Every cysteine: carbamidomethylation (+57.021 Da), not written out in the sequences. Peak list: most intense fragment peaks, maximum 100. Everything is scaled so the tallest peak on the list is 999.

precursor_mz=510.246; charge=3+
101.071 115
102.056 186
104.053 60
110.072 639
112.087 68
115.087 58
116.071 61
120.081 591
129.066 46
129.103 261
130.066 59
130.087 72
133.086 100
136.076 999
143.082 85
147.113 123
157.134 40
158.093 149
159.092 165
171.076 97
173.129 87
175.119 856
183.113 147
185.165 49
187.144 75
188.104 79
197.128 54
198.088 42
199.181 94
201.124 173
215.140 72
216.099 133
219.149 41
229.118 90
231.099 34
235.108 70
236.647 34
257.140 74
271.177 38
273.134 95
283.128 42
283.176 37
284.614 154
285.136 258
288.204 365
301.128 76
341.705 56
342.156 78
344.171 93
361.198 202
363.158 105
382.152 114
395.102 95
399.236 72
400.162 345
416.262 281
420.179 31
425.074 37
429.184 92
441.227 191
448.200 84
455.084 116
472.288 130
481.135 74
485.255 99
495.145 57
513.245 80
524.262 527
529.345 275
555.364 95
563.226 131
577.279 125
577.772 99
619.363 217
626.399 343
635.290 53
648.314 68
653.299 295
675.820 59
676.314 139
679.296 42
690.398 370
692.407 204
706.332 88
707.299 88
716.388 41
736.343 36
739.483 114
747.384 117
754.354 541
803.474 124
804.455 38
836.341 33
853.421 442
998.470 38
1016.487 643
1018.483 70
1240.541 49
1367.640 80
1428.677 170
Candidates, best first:
  LDFHYVTEYWR	high, 99%
Mods: none
Theoretical neutral mass: 1527.7147 Da
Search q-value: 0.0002
From protein: Uncharacterized protein (Tb09.211.3890, Q38DC0)
Protein's organism: Trypanosoma brucei
Observed mass: 1527.716 Da
Stretches of unproven order: L1-D2
Matched peaks:
102.06,immonium E
110.07,immonium H
112.09,immonium R-NH3
120.08,immonium F
136.08,immonium Y
158.09,y1-NH3
159.09,immonium W
175.12,y1
201.12,a2
229.12,b2
231.10,internal TE
257.14,internal FH-CO
273.13,internal HY-CO
285.14,internal FH
301.13,internal HY
344.17,y2-NH3
361.20,y2
400.16,internal DFH
448.20,internal FHY
485.26,a4
513.25,b4
524.26,y3
563.23,internal DFHY
577.28,y8²⁺
635.29,y4-H2O
648.31,a5
653.30,y4
676.31,b5
736.34,y5-H2O
754.35,y5
853.42,y6
998.47,y7-H2O
1016.49,y7

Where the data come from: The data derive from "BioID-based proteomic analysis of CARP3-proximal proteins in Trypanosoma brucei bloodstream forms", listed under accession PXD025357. Origin (species): Trypanosoma brucei. Sample details: material: cells; time: bloodstream form. The digesting enzyme was trypsin. The instrument was Q Exactive. Charge deconvolution was applied to those fragments whose charge was readable.